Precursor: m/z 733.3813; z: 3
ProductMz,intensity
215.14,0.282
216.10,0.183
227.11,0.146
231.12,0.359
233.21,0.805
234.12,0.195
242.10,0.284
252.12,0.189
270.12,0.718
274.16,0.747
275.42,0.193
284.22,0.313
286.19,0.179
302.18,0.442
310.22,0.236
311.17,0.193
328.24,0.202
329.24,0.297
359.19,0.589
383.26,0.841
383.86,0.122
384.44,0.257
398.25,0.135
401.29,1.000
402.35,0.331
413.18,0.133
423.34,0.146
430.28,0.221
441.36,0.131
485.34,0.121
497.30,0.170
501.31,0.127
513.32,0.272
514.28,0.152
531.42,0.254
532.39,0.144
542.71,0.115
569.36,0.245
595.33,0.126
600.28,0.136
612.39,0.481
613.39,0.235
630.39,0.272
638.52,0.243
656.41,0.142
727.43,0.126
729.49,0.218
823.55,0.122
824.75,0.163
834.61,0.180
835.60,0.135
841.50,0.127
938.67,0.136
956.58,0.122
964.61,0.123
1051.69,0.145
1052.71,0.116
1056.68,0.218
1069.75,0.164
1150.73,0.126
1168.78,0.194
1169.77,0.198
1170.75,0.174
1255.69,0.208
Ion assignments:
  233.21 y2
  274.16 a2
  284.22 b2-H2O
  302.18 b2
  359.19 b3
  401.29 y4
  402.35 y4 isotope
  430.28 b4
  485.34 y9 2+
  513.32 b5-H2O
  531.42 b5
  612.39 b6-H2O
  613.39 b6-H2O isotope
  630.39 b6
  729.49 b7
  823.55 y8-H2O
  841.50 y8
  1056.68 y10
  1169.77 y11
  1170.75 y11 isotope
Peptide matches:
1. DWGATVVNADLSKPETIPATL 0.99
PTMs: none
Intensity explained: 44%
Bonds covered: 12 of 20
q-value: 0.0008
Neutral mass: 2197.122 Da

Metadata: The sample material stems from Arabidopsis thaliana. Sample conditions: genotype: DCS4 overexpression (Flag tag); treatment: immunoprecipitation bait DCS4 (Flag tag). Protein digestion was performed with trypsin. The measurements used Orbitrap Fusion as the mass spectrometer and HCD for fragmentation. Fragment tolerance: 0.5 m/z.